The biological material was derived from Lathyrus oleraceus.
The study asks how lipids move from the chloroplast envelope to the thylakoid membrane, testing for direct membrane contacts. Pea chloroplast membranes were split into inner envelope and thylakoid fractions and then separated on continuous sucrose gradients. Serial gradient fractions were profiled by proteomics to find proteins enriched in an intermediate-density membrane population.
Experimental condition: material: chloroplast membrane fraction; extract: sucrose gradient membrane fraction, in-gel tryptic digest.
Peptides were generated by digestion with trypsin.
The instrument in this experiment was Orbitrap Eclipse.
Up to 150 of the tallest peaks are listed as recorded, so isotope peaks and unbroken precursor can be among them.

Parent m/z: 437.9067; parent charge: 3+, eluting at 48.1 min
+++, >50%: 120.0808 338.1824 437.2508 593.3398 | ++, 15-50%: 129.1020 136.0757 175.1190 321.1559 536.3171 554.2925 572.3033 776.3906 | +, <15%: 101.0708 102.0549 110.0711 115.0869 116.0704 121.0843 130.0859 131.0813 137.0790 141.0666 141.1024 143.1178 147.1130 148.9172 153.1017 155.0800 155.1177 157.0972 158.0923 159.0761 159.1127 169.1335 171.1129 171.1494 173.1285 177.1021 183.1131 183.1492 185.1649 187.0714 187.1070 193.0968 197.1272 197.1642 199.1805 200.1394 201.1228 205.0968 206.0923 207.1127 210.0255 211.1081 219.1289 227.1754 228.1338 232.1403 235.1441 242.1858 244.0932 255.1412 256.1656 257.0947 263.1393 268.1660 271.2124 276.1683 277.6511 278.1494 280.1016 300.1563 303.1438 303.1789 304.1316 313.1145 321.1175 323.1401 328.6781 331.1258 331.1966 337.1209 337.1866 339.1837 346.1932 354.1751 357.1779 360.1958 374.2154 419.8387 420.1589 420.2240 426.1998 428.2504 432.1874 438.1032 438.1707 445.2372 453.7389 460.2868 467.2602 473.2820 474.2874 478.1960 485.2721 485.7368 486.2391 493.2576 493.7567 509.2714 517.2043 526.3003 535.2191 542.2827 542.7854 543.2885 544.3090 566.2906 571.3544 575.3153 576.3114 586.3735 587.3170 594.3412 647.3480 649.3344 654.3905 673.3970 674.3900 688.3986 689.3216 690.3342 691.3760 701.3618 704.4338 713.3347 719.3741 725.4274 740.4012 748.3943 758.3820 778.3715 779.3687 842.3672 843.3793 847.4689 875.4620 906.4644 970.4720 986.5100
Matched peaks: 102.0549: imm E, 120.0808: imm F, 121.0843: imm F+i, 129.1020: internal GV-CO, 136.0757: imm Y, 137.0790: imm Y+i, 141.1024: b3-H2O(2+), 143.1178: internal LG-CO, 157.0972: internal GV, 158.0923: y1-NH3, 159.0761: internal GE-CO, 171.1129: internal LG, 175.1190: y1, 177.1021: internal FG-CO, 187.0714: internal GE, 205.0968: internal FG, 219.1289: y3(2+), 235.1441: internal VY-CO, 242.1858: b2, 244.0932: internal GEG, 256.1656: internal GVV, 263.1393: internal VY, 271.2124: a3, 277.6511: b6-H2O(2+), 300.1563: internal LGE, 321.1559: y2-NH3, 331.1258: internal GEGS, 338.1824: y2, 339.1837: y2+i, 357.1779: internal LGEG, 420.2240: y3-NH3, 428.2504: b4, 467.2602: b5-H2O, 485.2721: b5, 536.3171: y4, 544.3090: a6, 554.2925: b6-H2O, 572.3033: b6, 576.3114: y5-NH3, 593.3398: y5, 594.3412: y5+i, 691.3760: a7, 701.3618: b7-H2O, 719.3741: b7, 748.3943: a8, 758.3820: b8-H2O, 776.3906: b8, 847.4689: a9, 875.4620: b9
Proposed peptides:
1. KLGEGSFGVVYR (prob. 99%)
PTMs: none | Formula: C60H94N16O17 | Calculated monoisotopic mass: 1310.6983 Da | Matched intensity: 58% | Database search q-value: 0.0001 | Protein match: non-specific serine/threonine protein kinase (KIW84_022900, A0A9D5B780) | Organism: Pisum sativum